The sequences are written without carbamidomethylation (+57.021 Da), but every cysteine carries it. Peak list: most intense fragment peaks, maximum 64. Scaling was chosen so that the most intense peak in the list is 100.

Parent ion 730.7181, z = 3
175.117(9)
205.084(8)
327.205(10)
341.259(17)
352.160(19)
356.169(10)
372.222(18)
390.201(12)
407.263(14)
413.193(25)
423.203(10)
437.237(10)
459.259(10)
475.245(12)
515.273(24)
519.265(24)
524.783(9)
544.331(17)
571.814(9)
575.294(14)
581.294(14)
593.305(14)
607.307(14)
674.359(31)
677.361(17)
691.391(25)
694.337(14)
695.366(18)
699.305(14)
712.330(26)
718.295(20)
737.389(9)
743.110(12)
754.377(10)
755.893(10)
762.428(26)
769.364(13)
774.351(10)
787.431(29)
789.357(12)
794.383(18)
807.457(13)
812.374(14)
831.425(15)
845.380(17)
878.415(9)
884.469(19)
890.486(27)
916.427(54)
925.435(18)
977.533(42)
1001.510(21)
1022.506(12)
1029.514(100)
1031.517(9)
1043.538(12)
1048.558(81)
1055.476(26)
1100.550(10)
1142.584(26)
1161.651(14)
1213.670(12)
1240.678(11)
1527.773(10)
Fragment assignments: 407.263 -> y3 +FLK, 544.331 -> y4 +H, 691.391 -> y5 +F, 762.428 -> y6 +A, 890.486 -> y7 +Q, 977.533 -> y8 +S, 1048.558 -> y9 +A, 524.783 -> y9^2, 1161.651 -> y10 +I, 884.469 -> y16^2, 352.160 -> b3 +FGF, 423.203 -> b4 +A, 774.351 -> b7 +HDV, 845.380 -> b8 +A, 916.427 -> b9 +A, 1029.514 -> b10 +L, 515.273 -> b10^2, 1142.584 -> b11 +I, 571.814 -> b11^2, 1213.670 -> b12 +A, 607.307 -> b12^2, 1022.506 -> b19^2, 674.359 -> y5-NH3, 437.237 -> y7-NH3^2, 1031.517 -> y9-NH3, 807.457 -> y15-NH3^2, 1001.510 -> a10, 356.169 -> int(FAH), 413.193 -> int(GFAH)
Plausible peptides:
- FGFAHDVAALIASQAFHFLK [firm]
Mods: none; Chemical formula: C106H152N26O25; Error: -4.4 ppm; Matched intensity: 58%; Residues whose order the peaks leave open: F1-F3, H5-V7, F18-L19

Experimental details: The specimen is from Klebsiella pneumoniae subsp. pneumoniae KP5-1. Proteins reduced with DTT, alkylated with iodoacetamide and digested overnight with trypsin at 37°C; analysed by shotgun LC-MS/MS on a TripleTOF 5600. Peptides were produced with trypsin as the protease. Spectrometer: TripleTOF 5600.